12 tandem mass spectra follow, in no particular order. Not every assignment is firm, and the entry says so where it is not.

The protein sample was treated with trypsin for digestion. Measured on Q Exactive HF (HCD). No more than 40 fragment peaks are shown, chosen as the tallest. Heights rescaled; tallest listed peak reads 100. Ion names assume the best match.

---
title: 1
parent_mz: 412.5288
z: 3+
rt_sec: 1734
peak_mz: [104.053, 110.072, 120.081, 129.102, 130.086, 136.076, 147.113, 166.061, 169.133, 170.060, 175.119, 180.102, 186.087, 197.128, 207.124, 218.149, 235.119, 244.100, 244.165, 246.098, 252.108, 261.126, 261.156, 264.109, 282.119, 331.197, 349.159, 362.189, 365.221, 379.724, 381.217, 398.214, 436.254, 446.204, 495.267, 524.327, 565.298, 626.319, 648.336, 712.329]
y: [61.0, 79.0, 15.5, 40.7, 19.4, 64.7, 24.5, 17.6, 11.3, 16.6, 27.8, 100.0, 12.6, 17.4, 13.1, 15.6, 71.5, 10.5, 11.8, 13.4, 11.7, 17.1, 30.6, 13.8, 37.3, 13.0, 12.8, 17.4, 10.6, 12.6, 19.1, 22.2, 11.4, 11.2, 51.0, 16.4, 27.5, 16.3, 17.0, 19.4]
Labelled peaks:
mz,ion
147.11,y1 +K
261.16,y2 +N
398.21,y3 +H
495.27,y4 +P
261.13,b2 +IM[+15.9949]
446.20,b4 +AN
129.10,y1-H2O
130.09,y1-NH3
197.13,b2-CH4SO
349.16,internal-PHN
104.05,Imm-M
110.07,Imm-H
136.08,Imm-Y
Assignment: IM[+15.9949]ANYMPHNK with an M+1 precursor (very high)

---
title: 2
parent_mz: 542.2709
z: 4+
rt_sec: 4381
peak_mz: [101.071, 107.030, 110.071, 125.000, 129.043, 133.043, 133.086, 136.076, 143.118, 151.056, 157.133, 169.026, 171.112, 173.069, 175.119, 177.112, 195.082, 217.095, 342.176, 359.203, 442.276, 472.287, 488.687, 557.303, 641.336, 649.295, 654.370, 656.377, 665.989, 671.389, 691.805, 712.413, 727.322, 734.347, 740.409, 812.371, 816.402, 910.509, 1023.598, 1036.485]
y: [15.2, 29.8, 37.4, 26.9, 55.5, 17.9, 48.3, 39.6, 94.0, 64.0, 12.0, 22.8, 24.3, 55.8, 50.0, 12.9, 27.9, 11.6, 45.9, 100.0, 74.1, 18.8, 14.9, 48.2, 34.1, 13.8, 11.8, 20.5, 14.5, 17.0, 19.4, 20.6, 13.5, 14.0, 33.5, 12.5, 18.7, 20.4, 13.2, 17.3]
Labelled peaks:
mz,ion
175.12,y1 +R
359.20,y3 +PS
472.29,y4 +L
671.39,y6 +QA
665.99,y18(3+)
171.11,b2 +GL
488.69,b9(2+)
691.81,b13(2+)
812.37,b15(2+) +LQ
342.18,y3-NH3
143.12,a2
101.07,Imm-Q
110.07,Imm-H
Assignment: GLDASIEHDIVHGLQALPSR with a calcium ion in place of two protons (+37.947 Da); the site is not settled (low)

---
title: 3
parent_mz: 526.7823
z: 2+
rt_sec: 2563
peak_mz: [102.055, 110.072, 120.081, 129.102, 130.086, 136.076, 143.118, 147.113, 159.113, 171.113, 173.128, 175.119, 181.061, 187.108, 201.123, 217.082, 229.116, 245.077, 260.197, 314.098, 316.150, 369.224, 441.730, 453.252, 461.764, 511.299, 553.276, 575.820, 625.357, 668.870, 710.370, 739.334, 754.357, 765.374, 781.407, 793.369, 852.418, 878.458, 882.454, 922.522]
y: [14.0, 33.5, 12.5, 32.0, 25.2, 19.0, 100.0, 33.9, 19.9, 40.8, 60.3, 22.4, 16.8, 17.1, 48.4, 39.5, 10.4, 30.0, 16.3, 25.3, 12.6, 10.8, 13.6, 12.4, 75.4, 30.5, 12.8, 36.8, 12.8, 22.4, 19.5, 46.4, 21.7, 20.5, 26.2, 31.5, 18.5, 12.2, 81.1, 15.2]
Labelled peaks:
mz,ion
147.11,y1 +K
260.20,y2 +L
710.37,y6
781.41,y7 +A
882.45,y8 +T
441.73,y8(2+)
171.11,b2 +AV
793.37,b8
129.10,y1-H2O
130.09,y1-NH3
143.12,a2
765.37,a8
102.06,Imm-E
Assignment: AVTAAVEELK with a sodium ion in place of a proton (+21.982 Da) (unlocalised) (high)

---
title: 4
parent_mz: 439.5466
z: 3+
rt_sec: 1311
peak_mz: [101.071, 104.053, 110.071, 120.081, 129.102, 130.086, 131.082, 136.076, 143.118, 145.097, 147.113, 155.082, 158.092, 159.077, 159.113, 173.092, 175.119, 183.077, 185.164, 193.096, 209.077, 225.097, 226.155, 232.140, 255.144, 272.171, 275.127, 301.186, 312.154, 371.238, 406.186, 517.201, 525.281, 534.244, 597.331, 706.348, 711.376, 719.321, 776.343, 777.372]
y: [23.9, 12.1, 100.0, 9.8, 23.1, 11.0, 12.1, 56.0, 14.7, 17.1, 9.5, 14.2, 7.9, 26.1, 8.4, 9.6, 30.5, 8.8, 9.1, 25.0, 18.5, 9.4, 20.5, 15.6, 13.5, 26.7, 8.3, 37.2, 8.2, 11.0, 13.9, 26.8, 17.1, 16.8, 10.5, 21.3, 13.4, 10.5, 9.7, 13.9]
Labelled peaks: nothing assigned
Assignment: no reliable match

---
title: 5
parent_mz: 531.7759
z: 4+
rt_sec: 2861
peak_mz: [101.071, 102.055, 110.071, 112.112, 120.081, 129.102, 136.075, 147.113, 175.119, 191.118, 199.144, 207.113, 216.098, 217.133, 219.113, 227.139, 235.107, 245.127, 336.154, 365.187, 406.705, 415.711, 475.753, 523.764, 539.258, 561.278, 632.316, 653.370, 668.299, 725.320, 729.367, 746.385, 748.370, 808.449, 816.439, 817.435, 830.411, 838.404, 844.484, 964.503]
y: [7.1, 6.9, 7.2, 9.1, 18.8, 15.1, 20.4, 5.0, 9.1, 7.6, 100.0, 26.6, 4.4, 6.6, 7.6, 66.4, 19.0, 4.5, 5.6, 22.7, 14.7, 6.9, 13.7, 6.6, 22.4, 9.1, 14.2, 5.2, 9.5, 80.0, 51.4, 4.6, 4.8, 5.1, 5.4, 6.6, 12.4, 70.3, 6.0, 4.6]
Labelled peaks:
mz,ion
147.11,y1 +K
808.45,y6
129.10,y1-H2O
227.14,b4-NH3(2+)
101.07,Imm-Q
102.06,Imm-E
120.08,Imm-F
Assignment: LKDLETQSQDGTFDK[+57.0215]LTK (very low)

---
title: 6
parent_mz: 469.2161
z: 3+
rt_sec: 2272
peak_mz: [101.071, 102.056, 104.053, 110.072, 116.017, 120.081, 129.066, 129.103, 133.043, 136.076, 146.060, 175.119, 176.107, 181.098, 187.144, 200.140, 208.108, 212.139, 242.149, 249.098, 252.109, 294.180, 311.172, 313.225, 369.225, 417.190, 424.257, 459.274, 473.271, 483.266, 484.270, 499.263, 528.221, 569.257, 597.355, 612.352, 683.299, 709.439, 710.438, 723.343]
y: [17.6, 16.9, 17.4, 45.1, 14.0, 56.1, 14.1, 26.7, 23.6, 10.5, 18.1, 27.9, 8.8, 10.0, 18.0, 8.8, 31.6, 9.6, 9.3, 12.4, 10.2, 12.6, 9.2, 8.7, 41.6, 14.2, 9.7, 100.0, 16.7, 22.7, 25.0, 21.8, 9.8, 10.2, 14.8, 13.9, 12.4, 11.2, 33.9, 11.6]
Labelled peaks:
mz,ion
417.19,y3 +HNF
200.14,b2 +KA
313.23,b3 +L
528.22,y4-NH3
424.26,b4-NH3
212.14,b4-H2O(2+)
101.07,Imm-Q
102.06,Imm-E
104.05,Imm-M
110.07,Imm-H
120.08,Imm-F
133.04,Imm-C(cam)
Assignment: KALQEC[+57.0215]MQHNF (low)

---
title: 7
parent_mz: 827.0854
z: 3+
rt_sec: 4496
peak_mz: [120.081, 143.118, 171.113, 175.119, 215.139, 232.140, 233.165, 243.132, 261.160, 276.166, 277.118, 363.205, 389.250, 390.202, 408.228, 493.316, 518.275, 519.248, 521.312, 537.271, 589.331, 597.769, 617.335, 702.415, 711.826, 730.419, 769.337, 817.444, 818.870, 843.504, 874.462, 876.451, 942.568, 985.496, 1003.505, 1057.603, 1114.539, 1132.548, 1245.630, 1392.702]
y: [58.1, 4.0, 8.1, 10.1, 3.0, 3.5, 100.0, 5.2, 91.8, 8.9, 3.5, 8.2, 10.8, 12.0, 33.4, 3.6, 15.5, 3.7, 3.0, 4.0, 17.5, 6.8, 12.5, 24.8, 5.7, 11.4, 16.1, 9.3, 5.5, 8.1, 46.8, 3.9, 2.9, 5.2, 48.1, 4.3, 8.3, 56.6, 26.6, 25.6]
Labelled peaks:
mz,ion
175.12,y1 +R
276.17,y2 +T
617.34,y6
730.42,y7 +L
843.50,y8 +I
942.57,y9 +V
1057.60,y10 +D
171.11,b2 +VA
143.12,a2
Assignment: VALQDAGLSVSDIDDVILVGGQTR + a potassium ion in place of a proton (+37.956 Da) (site open) (low)

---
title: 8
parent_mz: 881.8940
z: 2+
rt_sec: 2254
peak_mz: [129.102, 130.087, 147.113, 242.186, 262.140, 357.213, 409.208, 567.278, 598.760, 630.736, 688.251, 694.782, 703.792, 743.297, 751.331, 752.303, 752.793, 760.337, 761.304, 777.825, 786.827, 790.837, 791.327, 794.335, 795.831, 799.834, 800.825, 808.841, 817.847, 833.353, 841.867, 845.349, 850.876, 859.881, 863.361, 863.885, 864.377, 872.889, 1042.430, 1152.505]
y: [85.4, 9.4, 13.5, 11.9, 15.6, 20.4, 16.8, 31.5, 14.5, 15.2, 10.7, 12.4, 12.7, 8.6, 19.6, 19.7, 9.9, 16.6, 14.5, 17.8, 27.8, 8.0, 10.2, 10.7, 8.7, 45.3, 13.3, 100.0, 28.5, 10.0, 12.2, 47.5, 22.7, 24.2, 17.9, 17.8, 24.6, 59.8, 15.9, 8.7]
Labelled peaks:
mz,ion
147.11,y1 +K
262.14,y2 +D
409.21,y3 +F
567.28,y5 +GT
703.79,y12(2+)
761.30,y13(2+) +D
242.19,b2 +LK
357.21,b3 +D
598.76,b10(2+)
751.33,b13(2+) +GTF
808.84,b14(2+) +D
129.10,y1-H2O
130.09,y1-NH3
694.78,y12-H2O(2+)
752.30,y13-H2O(2+)
752.79,y13-NH3(2+)
799.83,b14-H2O(2+)
872.89,p-H2O(2+)
Assignment: LKDLETQSQDGTFDK and a calcium ion in place of two protons (+37.947 Da), position not fixed by the fragments (low)

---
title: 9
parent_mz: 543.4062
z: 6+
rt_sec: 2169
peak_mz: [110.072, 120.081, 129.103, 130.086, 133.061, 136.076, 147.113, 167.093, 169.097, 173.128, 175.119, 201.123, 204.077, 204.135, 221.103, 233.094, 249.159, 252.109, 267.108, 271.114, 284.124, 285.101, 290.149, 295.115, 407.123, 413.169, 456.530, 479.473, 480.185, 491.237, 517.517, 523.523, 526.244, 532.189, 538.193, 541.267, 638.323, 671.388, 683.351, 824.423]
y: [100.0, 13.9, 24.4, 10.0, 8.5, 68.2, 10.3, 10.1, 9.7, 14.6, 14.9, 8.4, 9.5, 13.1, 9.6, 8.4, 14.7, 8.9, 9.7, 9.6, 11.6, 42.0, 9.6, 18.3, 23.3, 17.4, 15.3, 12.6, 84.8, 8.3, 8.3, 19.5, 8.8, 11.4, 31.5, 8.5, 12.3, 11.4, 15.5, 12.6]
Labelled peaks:
mz,ion
147.11,y1 +K
204.14,y2 +G
167.09,y3(2+) +E
541.27,y5 +AH
129.10,y1-H2O
130.09,y1-NH3
110.07,Imm-H
136.08,Imm-Y
Assignment: LTNHSLYLYGHC[+57.0215]AEGDC[+57.0215]REDEH[+57.0215]AHEGK (very low); LTNHSLYLYGH[+57.0215]C[+57.0215]AEGDC[+57.0215]REDEHAHEGK (very low); LTNH[+57.0215]SLYLYGHC[+57.0215]AEGDC[+57.0215]REDEHAHEGK (very low)

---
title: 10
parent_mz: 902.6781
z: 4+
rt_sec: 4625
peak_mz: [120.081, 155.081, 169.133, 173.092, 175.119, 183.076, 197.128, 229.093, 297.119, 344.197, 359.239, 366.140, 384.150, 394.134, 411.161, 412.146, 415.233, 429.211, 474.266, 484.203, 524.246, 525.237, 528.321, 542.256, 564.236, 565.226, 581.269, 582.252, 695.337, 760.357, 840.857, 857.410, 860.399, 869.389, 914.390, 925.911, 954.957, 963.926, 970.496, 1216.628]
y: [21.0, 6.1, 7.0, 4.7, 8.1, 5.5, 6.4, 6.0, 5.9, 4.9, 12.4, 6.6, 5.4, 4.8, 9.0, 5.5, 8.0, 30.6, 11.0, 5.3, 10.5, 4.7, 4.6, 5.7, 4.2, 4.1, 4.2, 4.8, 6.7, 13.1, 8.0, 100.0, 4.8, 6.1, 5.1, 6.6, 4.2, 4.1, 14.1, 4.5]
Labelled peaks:
mz,ion
175.12,y1 +R
359.24,y3 +AI
474.27,y4 +D
760.36,y7 +GND
857.41,y8 +P
429.21,y8(2+)
970.50,y9 +I
1216.63,y11 +FV
869.39,y16(2+)
542.26,b5
183.08,b2-H2O
297.12,b3-H2O
411.16,b4-H2O
412.15,b4-NH3
524.25,b5-H2O
581.27,b6-H2O
582.25,b6-NH3
695.34,b7-NH3
173.09,a2
155.08,internal-PG
169.13,internal-PV-CO
197.13,internal-PV
229.09,internal-NN
344.20,internal-PVF
384.15,internal-PGND
415.23,internal-PVFA
528.32,internal-PVFAI
120.08,Imm-F
Assignment: EANNLGIPVFAIVDTNSDPDGVDFVIPGNDDAIR with a potassium ion in place of a proton (+37.956 Da) (unlocalised) (low)

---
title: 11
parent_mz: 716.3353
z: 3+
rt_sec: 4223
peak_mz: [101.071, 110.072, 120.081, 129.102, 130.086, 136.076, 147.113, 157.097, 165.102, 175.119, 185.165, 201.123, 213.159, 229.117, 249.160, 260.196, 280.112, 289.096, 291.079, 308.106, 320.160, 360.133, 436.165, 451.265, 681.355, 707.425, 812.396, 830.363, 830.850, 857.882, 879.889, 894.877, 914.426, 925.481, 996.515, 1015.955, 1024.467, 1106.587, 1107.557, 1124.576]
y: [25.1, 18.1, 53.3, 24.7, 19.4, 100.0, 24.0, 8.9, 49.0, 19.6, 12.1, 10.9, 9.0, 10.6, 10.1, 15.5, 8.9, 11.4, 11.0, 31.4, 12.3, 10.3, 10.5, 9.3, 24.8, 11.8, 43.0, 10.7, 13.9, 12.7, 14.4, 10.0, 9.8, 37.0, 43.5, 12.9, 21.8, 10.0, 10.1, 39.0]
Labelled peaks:
mz,ion
147.11,y1 +K
260.20,y2 +L
857.88,y14(2+)
914.43,y15(2+) +I
1024.47,y17(2+) +GY
157.10,b2 +VG
320.16,b3 +Y
130.09,y1-NH3
1015.96,y17-NH3(2+)
129.10,a2
101.07,Imm-Q
136.08,Imm-Y
Assignment: VGYINDQYVLNPTQDELK and a calcium ion in place of two protons (+37.947 Da), position not fixed by the fragments (low)

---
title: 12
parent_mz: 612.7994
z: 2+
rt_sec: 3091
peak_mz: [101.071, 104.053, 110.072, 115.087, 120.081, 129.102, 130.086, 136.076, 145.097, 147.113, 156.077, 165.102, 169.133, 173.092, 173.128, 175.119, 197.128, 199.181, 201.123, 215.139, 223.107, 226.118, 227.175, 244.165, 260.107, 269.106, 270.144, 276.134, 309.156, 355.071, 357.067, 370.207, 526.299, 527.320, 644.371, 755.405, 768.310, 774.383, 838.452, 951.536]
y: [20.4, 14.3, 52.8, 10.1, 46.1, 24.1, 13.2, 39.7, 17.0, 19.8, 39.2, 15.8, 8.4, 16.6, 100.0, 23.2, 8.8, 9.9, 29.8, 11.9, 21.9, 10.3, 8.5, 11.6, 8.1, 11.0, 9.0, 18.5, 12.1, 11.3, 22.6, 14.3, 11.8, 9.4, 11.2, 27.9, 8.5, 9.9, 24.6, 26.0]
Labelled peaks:
mz,ion
156.08,y1 +H
370.21,y3 +TL
526.30,y5 +GV
774.38,y7 +TM[+15.9949]
201.12,b2 +SL
270.14,b3-H2O
173.13,a2
104.05,Imm-M
110.07,Imm-H
136.08,Imm-Y
Assignment: SLSYTM[+15.9949]GVTLH (very high)